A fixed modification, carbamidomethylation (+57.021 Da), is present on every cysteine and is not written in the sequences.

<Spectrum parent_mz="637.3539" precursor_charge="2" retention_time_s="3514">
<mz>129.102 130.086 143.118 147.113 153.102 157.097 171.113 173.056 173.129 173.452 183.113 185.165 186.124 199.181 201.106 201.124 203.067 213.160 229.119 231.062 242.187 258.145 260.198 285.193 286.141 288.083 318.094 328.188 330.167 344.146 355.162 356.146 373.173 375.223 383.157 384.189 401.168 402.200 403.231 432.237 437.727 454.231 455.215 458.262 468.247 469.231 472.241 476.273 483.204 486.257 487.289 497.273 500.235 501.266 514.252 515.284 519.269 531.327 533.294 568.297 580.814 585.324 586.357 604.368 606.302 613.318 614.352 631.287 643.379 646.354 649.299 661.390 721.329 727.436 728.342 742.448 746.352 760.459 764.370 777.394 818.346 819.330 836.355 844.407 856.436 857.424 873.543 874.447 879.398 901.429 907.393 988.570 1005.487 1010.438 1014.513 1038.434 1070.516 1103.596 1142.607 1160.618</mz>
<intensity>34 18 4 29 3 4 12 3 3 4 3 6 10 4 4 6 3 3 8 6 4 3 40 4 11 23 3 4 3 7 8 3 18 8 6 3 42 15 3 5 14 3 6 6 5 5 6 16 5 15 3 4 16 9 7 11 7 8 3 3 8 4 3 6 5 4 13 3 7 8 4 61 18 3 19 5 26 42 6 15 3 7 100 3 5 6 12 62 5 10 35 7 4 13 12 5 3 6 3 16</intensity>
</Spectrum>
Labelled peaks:
147.113,y1 +K
260.198,y2 +L
375.223,y3 +D
476.273,y4 +T
604.368,y5 +K
661.390,y6 +G
760.459,y7 +V
873.543,y8 +L
988.570,y9 +D
1103.596,y10 +D
1160.618,y11 +G
580.814,y11++
171.113,b2 +IG
286.141,b3 +D
401.168,b4 +D
514.252,b5 +L
613.318,b6 +V
1014.513,b10
129.102,y1-H2O
130.086,y1-NH3
242.187,y2-H2O
458.262,y4-H2O
586.357,y5-H2O
643.379,y6-H2O
742.448,y7-H2O
1142.607,y11-H2O
153.102,b2-H2O
383.157,b4-H2O
143.118,a2
258.145,a3
373.173,a4
486.257,a5
585.324,a6
285.193,int(VGK)
288.083,int(GDD)
328.188,int(DLV)
330.167,int(TDL)
344.146,int(DDL)
402.200,int(GKTD)
What it could be: {"IGDDLVGKTDLK": "99%"}
PTMs: none
Formula: C55H96N14O20
Precursor error: +0.6 ppm
Bond coverage: 11 of 11
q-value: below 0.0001
Protein match: L-erythro-3,5-diaminohexanoate dehydrogenase (kdd, Q8RHX3)
Protein positions: 97-108
Organism: Fusobacterium nucleatum
Another precursor seems to contribute: RFAGSSDDAMPMDRIDK, charge 3, m/z 637.96; its peaks: b4 432.237, b5 519.269, y4 531.327, b6 606.302, y5 646.354, b7 721.329, y6 777.394, b8 836.355, y7 874.447, b9 907.393, y8 1005.487, b10 1038.434

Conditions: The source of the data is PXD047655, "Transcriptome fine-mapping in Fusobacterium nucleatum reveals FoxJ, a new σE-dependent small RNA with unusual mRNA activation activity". The sample was obtained from Fusobacterium nucleatum subsp. nucleatum ATCC 23726. Cleaved with trypsin. Setup: Orbitrap Fusion, HCD.